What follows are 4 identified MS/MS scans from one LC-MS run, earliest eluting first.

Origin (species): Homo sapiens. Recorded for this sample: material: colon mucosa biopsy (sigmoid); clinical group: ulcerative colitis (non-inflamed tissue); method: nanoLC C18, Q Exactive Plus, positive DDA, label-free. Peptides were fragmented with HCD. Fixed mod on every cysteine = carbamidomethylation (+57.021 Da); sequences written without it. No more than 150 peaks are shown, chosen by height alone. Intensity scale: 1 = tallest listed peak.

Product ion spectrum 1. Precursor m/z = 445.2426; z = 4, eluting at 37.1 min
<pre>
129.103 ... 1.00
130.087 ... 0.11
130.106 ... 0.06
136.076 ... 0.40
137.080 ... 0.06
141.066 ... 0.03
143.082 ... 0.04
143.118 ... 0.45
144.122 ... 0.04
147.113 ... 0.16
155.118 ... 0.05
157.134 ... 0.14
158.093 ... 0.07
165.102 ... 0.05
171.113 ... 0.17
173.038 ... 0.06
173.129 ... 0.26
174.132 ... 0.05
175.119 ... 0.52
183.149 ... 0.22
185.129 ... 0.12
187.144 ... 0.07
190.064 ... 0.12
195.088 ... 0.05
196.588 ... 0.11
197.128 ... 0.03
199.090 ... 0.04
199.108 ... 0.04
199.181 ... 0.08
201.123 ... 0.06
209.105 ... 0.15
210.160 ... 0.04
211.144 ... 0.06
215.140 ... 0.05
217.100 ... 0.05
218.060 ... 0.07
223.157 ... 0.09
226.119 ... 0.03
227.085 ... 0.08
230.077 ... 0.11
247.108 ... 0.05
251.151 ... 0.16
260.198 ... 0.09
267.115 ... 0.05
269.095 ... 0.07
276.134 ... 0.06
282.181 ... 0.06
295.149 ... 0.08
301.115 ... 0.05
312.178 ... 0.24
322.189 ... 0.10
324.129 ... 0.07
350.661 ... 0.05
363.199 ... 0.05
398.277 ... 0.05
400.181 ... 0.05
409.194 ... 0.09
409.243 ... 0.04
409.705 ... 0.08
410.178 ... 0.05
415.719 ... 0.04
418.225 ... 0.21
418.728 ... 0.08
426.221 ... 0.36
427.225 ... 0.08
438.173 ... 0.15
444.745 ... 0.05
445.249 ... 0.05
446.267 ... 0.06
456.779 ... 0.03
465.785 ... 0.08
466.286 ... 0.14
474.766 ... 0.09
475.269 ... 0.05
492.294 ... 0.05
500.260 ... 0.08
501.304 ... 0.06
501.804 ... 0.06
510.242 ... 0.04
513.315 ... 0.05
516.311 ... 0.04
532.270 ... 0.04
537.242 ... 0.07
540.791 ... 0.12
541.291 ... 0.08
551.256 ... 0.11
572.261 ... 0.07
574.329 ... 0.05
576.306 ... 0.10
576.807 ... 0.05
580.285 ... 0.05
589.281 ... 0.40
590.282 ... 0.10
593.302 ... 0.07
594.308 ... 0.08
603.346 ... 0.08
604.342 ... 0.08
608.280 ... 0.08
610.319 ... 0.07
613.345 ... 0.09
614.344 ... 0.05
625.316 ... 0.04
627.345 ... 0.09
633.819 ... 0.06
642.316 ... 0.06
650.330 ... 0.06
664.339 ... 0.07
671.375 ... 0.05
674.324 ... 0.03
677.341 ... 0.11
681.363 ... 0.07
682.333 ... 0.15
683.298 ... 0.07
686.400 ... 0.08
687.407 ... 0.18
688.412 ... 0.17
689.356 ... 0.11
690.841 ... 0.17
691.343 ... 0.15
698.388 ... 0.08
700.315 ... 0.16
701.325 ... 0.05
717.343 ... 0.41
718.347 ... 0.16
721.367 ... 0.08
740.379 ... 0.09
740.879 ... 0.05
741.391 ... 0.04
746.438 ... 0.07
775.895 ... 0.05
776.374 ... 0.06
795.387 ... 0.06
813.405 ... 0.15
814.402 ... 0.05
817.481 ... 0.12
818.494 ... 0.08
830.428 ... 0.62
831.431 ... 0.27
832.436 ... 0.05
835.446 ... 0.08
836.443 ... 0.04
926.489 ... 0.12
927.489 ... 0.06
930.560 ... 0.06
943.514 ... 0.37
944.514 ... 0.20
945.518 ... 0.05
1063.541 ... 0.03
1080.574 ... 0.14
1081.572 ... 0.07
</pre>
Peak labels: y1 +R 175.12, y2 +H 312.18, y3 +N 426.22, y4 +Y 589.28, y4^2 295.15, y5 +Q 717.34, y6 +L 830.43, y6^2 415.72, y7 +L 943.51, y8 +H 1080.57, y8^2 540.79, y9^2 +A 576.31, y10^2 +D 633.82, y11^2 +N 690.84, y12^2 +V 740.38, y13^2 +A 775.90, b4 398.28, b6 +ND 627.35, b7 +A 698.39, b8 +H 835.45, b8^2 418.23, b9^2 +L 474.77, y1-NH3 158.09, y3-NH3 409.19, y4-NH3 572.26, y5-NH3 700.32, y5-NH3^2 350.66, y6-NH3 813.41, y7-NH3 926.49, y8-NH3 1063.54, y8-NH3^2 532.27, y10-NH3^2 625.32, y11-NH3^2 682.33, b2-H2O 210.16, b2-NH3 211.14, b3-NH3 282.18, b6-NH3 610.32, b7-NH3 681.36, b8-NH3^2 409.71, internal VA-CO 143.12, internal VA 171.11, internal AH 209.11, internal HL-CO 223.16, internal ND 230.08, internal HL 251.15, internal NDA 301.12, internal AHL 322.19, internal DAH 324.13, internal AVND 400.18, internal NDAH 438.17, internal HLLQ 492.29, imm. Y 136.08, imm. Y+i 137.08, internal VA-CO+i 144.12, b8^2+i 418.73, y3+i 427.23, b9^2+i 475.27, y8^2+i 541.29, y9^2+i 576.81, y4+i 590.28, y11^2+i 691.34, y5-NH3+i 701.33, y5+i 718.35, y12^2+i 740.88, y6-NH3+i 814.40, y6+i 831.43, y6+2i 832.44, b8+i 836.44, y7-NH3+i 927.49, y7+i 944.51, y7+2i 945.52, y8+i 1081.57
Match: KVAVNDAHLLQYNHR
How sure: firm
Monoisotopic mass: 1776.9383 Da
Matched intensity: 58%
Backbone bonds with an ion: 13 of 14

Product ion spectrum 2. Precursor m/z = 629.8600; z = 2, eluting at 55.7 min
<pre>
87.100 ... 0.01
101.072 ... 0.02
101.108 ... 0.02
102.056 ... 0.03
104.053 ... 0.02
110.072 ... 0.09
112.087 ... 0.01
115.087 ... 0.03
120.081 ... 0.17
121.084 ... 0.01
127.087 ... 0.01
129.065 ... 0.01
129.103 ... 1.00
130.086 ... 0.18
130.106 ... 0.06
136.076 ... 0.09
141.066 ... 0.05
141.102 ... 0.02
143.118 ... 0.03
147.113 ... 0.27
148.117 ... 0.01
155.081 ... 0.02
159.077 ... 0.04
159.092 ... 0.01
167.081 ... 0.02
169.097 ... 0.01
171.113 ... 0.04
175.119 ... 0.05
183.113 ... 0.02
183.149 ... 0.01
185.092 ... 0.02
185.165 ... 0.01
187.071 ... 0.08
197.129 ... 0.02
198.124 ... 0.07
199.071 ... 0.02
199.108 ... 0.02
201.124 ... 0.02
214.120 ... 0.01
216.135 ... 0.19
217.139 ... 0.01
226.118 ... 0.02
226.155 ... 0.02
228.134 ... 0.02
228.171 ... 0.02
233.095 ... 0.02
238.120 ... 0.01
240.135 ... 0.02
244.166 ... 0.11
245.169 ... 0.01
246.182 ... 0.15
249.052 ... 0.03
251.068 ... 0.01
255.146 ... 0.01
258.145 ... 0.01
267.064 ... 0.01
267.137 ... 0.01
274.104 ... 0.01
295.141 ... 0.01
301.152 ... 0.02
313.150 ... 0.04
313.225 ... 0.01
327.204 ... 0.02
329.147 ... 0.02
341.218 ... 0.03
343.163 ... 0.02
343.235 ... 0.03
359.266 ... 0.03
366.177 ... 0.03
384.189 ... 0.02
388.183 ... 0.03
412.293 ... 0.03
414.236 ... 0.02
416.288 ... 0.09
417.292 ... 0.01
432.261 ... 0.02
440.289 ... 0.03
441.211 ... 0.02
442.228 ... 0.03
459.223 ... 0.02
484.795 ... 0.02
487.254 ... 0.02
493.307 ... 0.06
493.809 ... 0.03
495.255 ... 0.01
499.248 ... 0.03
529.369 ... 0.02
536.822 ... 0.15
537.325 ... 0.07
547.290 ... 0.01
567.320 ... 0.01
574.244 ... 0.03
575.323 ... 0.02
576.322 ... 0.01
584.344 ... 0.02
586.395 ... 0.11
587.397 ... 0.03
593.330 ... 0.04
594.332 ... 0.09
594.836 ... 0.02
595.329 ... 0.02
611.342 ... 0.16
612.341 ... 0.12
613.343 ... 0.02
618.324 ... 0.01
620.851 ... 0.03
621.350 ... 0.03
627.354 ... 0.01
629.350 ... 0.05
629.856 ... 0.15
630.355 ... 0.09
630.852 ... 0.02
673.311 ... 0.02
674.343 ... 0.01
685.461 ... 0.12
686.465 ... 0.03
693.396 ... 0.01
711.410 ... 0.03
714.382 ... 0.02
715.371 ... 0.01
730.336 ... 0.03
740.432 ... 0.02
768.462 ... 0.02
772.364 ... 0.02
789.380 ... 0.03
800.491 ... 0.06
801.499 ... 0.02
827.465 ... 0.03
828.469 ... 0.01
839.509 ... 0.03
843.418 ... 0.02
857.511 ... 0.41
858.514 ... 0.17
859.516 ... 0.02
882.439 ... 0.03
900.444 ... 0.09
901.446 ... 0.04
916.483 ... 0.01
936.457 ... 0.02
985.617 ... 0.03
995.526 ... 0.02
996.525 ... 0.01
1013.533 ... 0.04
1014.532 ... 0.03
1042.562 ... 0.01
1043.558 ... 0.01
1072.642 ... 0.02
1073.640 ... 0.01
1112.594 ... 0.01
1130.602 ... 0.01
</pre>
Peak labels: y1 +K 147.11, y2 +V 246.18, y3 +L 359.27, y4 +G 416.29, y5 +L 529.37, y6 +G 586.40, y7 +V 685.46, y7^2 343.24, y8 +D 800.49, y9 +G 857.51, y10 +K 985.62, y10^2 493.31, y11 +S 1072.64, y11^2 536.82, y12^2 +D 594.33, b2 +AD 187.07, b3 +S 274.10, b5 +KG 459.22, b6 +D 574.24, b7 +V 673.31, b8 +G 730.34, b9 +L 843.42, b10 +G 900.44, b11 +L 1013.53, b12 +V 1112.59, y1-H2O 129.10, y1-NH3 130.09, y2-H2O 228.17, y9-H2O 839.51, y10-NH3^2 484.80, b4-H2O 384.19, b5-H2O 441.21, b10-H2O 882.44, b11-H2O 995.53, a2 159.08, parent-H2O^2 620.85, parent^2 629.86, internal GL-CO 143.12, internal GL 171.11, internal SK-H2O 198.12, internal SK 216.14, internal GLG 228.13, internal KGD 301.15, internal VGLG 327.20, internal GDVG 329.15, internal GLGL 341.22, internal DSKG 388.18, imm. K 101.11, y1-H2O+i 130.11, y1+i 148.12, internal SK+i 217.14, y4+i 417.29, y10^2+i 493.81, y11^2+i 537.33, y6+i 587.40, y12^2+i 594.84, parent-H2O^2+i 621.35, parent^2+i 630.36, parent^2+2i 630.85, y7+i 686.47, y8+i 801.50, y9+i 858.51, y9+2i 859.52, b10+i 901.45, b11-H2O+i 996.53, b11+i 1014.53, y11+i 1073.64
Match: ADSKGDVGLGLVK
How sure: good
Monoisotopic mass: 1257.6929 Da
Matched intensity: 68%
Backbone bonds with an ion: 12 of 12

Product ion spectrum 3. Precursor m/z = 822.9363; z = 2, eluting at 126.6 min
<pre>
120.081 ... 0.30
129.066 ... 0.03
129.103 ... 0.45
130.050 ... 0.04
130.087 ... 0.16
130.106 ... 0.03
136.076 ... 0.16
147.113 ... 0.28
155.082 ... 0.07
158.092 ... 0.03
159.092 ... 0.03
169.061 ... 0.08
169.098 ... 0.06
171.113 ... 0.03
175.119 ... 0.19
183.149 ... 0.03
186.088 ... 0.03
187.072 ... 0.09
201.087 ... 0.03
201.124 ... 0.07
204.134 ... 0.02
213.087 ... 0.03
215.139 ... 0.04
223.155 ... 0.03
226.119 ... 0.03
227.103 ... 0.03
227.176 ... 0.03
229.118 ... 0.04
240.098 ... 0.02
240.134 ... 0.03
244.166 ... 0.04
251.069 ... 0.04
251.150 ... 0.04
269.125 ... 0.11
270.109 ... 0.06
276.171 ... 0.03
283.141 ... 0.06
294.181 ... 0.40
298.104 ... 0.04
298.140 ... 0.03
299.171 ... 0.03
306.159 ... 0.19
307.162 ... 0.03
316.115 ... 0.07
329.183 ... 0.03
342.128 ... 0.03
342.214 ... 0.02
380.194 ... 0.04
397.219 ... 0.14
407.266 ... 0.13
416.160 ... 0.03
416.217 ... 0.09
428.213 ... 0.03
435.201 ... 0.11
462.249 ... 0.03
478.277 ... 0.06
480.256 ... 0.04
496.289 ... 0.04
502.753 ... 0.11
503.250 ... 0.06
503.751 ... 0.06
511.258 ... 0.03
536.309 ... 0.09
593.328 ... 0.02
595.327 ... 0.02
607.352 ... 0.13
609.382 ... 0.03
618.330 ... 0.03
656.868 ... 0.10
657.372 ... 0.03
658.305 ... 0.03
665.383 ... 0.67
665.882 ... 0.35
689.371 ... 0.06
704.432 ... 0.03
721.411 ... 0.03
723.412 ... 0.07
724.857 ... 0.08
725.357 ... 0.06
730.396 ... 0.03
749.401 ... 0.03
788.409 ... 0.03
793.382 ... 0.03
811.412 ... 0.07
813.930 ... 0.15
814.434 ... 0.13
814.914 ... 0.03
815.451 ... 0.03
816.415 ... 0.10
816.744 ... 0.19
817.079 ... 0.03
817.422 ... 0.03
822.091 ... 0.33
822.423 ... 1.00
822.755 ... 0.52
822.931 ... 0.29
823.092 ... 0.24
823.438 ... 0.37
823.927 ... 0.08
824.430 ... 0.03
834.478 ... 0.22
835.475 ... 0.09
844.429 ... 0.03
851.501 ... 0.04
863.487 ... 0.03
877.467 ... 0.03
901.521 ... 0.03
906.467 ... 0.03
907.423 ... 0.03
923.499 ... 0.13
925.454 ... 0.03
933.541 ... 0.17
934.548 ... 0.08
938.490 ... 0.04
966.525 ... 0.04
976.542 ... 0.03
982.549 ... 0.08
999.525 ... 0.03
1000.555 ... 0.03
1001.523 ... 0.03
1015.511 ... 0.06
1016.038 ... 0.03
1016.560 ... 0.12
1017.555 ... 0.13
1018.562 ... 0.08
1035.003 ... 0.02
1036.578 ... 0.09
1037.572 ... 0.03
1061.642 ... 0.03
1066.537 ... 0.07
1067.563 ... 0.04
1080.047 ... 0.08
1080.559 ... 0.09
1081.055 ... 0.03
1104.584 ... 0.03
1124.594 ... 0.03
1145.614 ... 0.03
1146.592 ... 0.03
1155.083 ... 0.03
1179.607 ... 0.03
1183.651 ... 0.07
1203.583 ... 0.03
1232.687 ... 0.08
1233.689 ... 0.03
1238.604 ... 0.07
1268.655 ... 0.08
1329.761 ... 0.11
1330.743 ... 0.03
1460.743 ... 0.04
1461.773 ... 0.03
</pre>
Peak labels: y1 +K 147.11, y2 +F 294.18, y3 +L 407.27, y4 +E 536.31, y5 +A 607.35, y7 +NL 834.48, y8 +V 933.54, y9 +K 1061.64, y12 +PGN 1329.76, y12^2 665.38, b2 +EG 187.07, b3 +E 316.12, b12 1238.60, y1-H2O 129.10, y1-NH3 130.09, y2-H2O 276.17, y12-NH3^2 656.87, y14-H2O^2 749.40, b2-H2O 169.06, b3-H2O 298.10, b8-H2O 793.38, b9-H2O 907.42, b10-NH3^2 511.26, parent-H2O^2 813.93, parent^2 822.93, internal PG 155.08, internal AE 201.09, internal EP 227.10, internal PGN 269.13, internal NLA 299.17, internal NKV 342.21, internal PGNK 397.22, internal NLAE 428.21, internal PGNKV 496.29, imm. F 120.08, y1-H2O+i 130.11, y12-NH3^2+i 657.37, y12^2+i 665.88, parent-H2O^2+i 814.43, parent^2+i 823.44, y7+i 835.48, y8+i 934.55
Match: EGEPGNKVNLAELFK
How sure: firm
Monoisotopic mass: 1643.8519 Da
Matched intensity: 44%
Backbone bonds with an ion: 10 of 14

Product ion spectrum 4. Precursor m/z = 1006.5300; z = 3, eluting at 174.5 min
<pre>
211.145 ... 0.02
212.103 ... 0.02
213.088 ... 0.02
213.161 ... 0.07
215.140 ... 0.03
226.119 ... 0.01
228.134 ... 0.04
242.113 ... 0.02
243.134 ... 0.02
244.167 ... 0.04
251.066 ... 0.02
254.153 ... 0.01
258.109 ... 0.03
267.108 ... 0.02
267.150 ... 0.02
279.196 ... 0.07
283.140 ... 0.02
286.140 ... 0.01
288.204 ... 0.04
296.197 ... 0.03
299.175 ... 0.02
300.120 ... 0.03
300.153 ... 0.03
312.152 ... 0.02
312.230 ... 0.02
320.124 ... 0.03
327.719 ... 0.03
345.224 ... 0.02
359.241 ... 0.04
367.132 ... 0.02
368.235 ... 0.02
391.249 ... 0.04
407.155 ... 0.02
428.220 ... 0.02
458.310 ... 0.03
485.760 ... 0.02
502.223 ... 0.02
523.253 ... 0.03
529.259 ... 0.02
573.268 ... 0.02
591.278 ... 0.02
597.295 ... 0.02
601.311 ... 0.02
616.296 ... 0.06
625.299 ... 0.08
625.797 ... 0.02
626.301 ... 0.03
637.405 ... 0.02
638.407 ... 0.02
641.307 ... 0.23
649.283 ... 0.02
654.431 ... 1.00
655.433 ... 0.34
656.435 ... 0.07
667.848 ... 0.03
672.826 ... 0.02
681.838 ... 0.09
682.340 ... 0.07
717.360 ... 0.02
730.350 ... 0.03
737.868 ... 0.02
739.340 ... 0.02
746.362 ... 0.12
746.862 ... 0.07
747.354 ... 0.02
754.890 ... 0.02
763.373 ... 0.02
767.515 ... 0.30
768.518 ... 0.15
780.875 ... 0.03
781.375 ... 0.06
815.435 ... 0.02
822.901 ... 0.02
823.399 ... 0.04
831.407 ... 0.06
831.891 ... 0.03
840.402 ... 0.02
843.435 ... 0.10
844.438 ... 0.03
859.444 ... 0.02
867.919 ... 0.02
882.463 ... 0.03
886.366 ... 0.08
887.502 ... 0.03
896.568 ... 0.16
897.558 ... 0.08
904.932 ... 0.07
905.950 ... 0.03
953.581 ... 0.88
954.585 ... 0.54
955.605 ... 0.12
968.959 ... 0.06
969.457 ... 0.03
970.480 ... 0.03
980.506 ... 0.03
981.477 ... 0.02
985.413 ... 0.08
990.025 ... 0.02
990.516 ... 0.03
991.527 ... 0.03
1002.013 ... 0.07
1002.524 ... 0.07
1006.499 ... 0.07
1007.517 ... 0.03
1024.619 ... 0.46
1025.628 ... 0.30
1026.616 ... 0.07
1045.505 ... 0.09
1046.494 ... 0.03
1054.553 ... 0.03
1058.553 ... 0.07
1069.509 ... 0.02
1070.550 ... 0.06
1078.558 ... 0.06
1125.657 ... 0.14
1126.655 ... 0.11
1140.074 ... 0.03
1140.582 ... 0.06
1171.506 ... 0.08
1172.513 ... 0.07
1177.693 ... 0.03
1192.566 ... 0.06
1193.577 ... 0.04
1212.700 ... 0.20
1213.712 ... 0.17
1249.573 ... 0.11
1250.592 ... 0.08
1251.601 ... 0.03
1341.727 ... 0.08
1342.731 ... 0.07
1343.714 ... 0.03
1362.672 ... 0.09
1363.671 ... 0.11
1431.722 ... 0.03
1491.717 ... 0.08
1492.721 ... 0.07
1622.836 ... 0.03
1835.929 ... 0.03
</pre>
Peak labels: y2 +IR 288.20, y3 +A 359.24, y4 +V 458.31, y5^2 +V 279.20, y6 +P 654.43, y6^2 327.72, y7 +I 767.52, y8 +E 896.57, y9 +G 953.58, y10 +A 1024.62, y11 +T 1125.66, y12 +S 1212.70, y13 +E 1341.73, y6-NH3 637.41, b10-NH3 1140.58, internal IP 211.15, internal EL-CO 215.14, internal EL 243.13, internal AGE 258.11, internal HE 267.11, internal PVV 296.20, internal DFG 320.12, internal SDFG 407.16, y6+i 655.43, y6+2i 656.44, y7+i 768.52, y9+i 954.59, y10+i 1025.63, y11+i 1126.66, y12+i 1213.71, y13+i 1342.73
Match: ASRKTFSHELSDFGLESTAGEIPVVAIR
How sure: good
Monoisotopic mass: 3016.5618 Da
Matched intensity: 54%
Backbone bonds with an ion: 12 of 27